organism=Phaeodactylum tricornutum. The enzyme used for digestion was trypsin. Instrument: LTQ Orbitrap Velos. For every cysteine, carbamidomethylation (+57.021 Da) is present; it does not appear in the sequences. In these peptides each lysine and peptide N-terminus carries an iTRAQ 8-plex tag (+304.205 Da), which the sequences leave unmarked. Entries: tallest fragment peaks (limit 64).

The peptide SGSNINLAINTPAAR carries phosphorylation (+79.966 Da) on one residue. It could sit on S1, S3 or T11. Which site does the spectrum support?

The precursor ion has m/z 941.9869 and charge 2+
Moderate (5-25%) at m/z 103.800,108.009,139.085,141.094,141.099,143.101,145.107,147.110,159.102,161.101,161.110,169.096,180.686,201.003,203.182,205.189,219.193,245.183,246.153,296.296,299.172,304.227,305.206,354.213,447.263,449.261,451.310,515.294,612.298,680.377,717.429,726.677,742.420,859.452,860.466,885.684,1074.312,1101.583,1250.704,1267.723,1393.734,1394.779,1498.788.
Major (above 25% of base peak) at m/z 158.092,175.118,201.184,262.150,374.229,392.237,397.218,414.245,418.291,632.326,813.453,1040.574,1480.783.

S3 fits b1 at 392.237 and b2 at 449.261; the alternative, S1, fails to. S3, not T11, is consistent with y7 at 742.420, y8 at 813.453 and y10 at 1040.574. The modification is located at S3, i.e. SGS[+79.9663]NINLAINTPAAR.

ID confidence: good
Fragment matches:
158.092 → y1-17
169.096 → internal PA
175.118 → y1
246.153 → y2
299.172 → internal NLA
392.237 → b1
397.218 → y4-17
414.245 → y4
449.261 → b2
515.294 → y5
612.298 → y6-17
632.326 → b4-98
742.420 → y7
813.453 → y8
859.452 → b6-98
1040.574 → y10
1250.704 → y12-17
1267.723 → y12
1393.734 → y14-98